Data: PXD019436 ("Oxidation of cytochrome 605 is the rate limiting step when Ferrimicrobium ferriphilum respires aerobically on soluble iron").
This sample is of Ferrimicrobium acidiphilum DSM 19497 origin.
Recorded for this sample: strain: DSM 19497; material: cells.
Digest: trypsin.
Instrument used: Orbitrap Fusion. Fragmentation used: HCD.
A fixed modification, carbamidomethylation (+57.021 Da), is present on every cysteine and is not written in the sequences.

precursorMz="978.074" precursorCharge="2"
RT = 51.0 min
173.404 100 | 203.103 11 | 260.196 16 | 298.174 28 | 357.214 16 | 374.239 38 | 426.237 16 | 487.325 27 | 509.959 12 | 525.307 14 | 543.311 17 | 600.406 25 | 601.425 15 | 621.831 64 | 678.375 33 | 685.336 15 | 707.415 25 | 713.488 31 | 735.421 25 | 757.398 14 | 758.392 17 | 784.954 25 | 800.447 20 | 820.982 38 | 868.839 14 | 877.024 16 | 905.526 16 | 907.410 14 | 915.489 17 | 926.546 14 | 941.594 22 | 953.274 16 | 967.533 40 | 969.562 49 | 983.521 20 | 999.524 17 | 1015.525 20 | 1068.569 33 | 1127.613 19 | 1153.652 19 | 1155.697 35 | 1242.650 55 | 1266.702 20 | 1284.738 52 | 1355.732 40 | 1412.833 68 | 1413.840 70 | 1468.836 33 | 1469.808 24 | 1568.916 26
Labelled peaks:
260.196 → y2 +LK
374.239 → y3 +N
487.325 → y4 +L
600.406 → y5 +I
713.488 → y6 +I
941.594 → y8 +ID
1155.697 → y10 +DV
1284.738 → y11 +E
1412.833 → y12 +K
1568.916 → y14 +GV
784.954 → y14(2+)
877.024 → y16(2+) +IA
203.103 → b2 +TT
543.311 → b6
800.447 → b8 +KE
915.489 → b9 +D
1127.613 → b11 +VI
1242.650 → b12 +D
621.831 → b12(2+)
1355.732 → b13 +I
678.375 → b13(2+)
1468.836 → b14 +I
357.214 → y3-NH3
298.174 → b3-H2O
426.237 → b5-H2O
525.307 → b6-H2O
969.562 → precursor-NH3(2+)
1413.840 → y12 iso1
Top hit: TTIAGVKEDVIDIILNLK
Reliability: 99%
Mods: none; Formula: C88H155N21O28; Intensity explained: 63%; Backbone bonds with an ion: 13 of 17; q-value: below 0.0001; Protein's organism: Ferrimicrobium acidiphilum; Specificity: one end was not made by the enzyme; Stretches of unproven order: I3-A4, G5-V6, L17-K18